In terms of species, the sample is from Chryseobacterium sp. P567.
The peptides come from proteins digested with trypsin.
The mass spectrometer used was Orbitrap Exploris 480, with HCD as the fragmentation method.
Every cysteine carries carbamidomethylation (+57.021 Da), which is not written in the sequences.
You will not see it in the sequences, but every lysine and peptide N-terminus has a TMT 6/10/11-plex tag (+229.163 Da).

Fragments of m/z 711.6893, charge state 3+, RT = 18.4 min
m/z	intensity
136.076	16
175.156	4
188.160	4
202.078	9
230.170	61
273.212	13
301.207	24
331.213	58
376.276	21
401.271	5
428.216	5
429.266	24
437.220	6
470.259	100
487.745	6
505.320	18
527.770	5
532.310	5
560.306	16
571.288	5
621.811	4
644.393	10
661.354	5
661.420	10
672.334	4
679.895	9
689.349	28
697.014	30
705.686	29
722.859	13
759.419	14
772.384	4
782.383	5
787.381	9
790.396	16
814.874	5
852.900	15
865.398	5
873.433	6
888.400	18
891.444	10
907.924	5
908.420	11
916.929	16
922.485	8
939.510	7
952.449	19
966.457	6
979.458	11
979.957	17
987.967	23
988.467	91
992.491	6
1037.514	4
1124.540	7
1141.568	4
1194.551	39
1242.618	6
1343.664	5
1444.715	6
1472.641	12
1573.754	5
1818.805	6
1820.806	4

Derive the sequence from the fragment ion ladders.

The neutral mass of the precursor (m/z 711.6893, 3+) is 2132.046 Da.

y ions, from the C-terminus, starting at water plus a proton (19.018):
y1 376.276: +357.258 = K(+229.16)
y2 505.320: +129.044 = E
y3 661.420: +156.100 = R
y5 939.510: +278.090 = a gap that may be D + Y, or F + M, or M + M(+15.99) (this step gives no order)
y7 1141.568: +202.058 = a gap that may be A + M, or D + S (this step gives no order)
y8 1242.618: +101.050 = T
y9 1343.664: +101.046 = T
y10 1444.715: +101.051 = T
y11 1573.754: +129.039 = E
The last y ion falls 559.30 short of MH+, which corresponds to an unread stretch

From the N-terminus, the b series, with one proton (1.007) as its origin:
b1 301.207: +300.200 = A with the terminal +229.16
b2 429.266: +128.059 = Q
b3 560.306: +131.040 = M
b4 689.349: +129.043 = E
b5 790.396: +101.047 = T
b6 891.444: +101.048 = T
b7 992.491: +101.047 = T
b9 1194.551: +202.060 = a gap that may be A + M, or D + S (this step gives no order)
b11 1472.641: +278.090 = a gap that may be D + Y, or F + M, or M + M(+15.99) (this step gives no order)
Interval from the last b ion to the full peptide (MH+ less H2O): 642.40 = an unread stretch

Together the steps give AQMETTT<gap 202.060><gap 278.090>REK, with each open stretch written as its mass.

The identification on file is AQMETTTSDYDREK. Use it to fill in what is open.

202.060 = SD (calculated 202.059)
278.090 = YD (calculated 278.090)
Its calculated mass is 2132.046 Da, and the precursor gives 2132.046.

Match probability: 0.99
Ions assigned: 376.276 [y1+ +K]; 505.320 [y2+ +E]; 661.420 [y3+ +R]; 331.213 [y3++]; 939.510 [y5+ +YD]; 470.259 [y5++]; 527.770 [y6++ +D]; 1141.568 [y7+ +S]; 571.288 [y7++]; 1242.618 [y8+ +T]; 621.811 [y8++]; 1343.664 [y9+ +T]; 672.334 [y9++]; 1444.715 [y10+ +T]; 722.859 [y10++]; 1573.754 [y11+ +E]; 787.381 [y11++]; 852.900 [y12++ +M]; 916.929 [y13++ +Q]; 301.207 [b1+ +A]; 429.266 [b2+ +Q]; 560.306 [b3+ +M]; 689.349 [b4+ +E]; 790.396 [b5+ +T]; 891.444 [b6+ +T]; 992.491 [b7+ +T]; 1194.551 [b9+ +SD]; 1472.641 [b11+ +YD]; 814.874 [b12++ +R]; 644.393 [y3-NH3+]; 759.419 [y4-NH3+]; 922.485 [y5-NH3+]; 1037.514 [y6-NH3+]; 1124.540 [y7-NH3+]; 907.924 [y13-H2O++]; 908.420 [y13-NH3++]; 772.384 [b5-H2O+]; 873.433 [b6-H2O+]; 273.212 [a1+]; 401.271 [a2+]; 532.310 [a3+]; 661.354 [a4+]; 705.686 [precursor-H2O+++]; 136.076 [Y immonium]; 230.170 [intact tag]